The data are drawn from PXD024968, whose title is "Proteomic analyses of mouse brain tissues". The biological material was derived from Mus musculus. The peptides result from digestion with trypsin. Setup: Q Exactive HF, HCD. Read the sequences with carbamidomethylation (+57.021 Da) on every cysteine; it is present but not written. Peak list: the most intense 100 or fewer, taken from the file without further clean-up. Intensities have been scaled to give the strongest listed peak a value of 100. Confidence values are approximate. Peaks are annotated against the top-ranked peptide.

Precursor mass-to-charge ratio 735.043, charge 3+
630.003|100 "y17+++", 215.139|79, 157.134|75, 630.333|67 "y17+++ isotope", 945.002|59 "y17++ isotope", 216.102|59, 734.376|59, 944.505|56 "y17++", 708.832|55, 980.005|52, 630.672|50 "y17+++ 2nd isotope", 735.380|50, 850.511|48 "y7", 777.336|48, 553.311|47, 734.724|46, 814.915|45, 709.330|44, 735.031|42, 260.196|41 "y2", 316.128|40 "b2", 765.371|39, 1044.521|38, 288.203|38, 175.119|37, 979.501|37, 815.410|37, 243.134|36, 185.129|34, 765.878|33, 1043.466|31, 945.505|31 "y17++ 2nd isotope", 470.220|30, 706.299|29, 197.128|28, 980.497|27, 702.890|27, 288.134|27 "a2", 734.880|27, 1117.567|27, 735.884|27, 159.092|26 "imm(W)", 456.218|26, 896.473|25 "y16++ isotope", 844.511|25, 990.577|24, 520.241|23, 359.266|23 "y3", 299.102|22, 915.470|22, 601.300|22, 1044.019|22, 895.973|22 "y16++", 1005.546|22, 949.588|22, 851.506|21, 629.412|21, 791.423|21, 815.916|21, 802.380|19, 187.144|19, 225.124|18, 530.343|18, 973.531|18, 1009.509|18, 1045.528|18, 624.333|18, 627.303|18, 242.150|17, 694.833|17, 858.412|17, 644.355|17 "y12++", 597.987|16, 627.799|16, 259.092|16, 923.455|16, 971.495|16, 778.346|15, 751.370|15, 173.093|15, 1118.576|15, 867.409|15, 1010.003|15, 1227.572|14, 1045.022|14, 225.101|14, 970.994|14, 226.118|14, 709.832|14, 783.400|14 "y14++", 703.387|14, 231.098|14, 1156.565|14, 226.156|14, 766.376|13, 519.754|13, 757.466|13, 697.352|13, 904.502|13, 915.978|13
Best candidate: WEPPKYDGGSHVTNYIVLK, probability 0.99
PTMs: none; Monoisotopic mass: 2202.1110 Da; Share of listed intensity explained: 23%; From protein: Titin (Ttn, A2ASS6); Organism: Mus musculus; Observed mass: 2202.107 Da; Order taken from the database: W1-E2, P4-K5, Y6-D7, G8-V12, T13-I16, L18-K19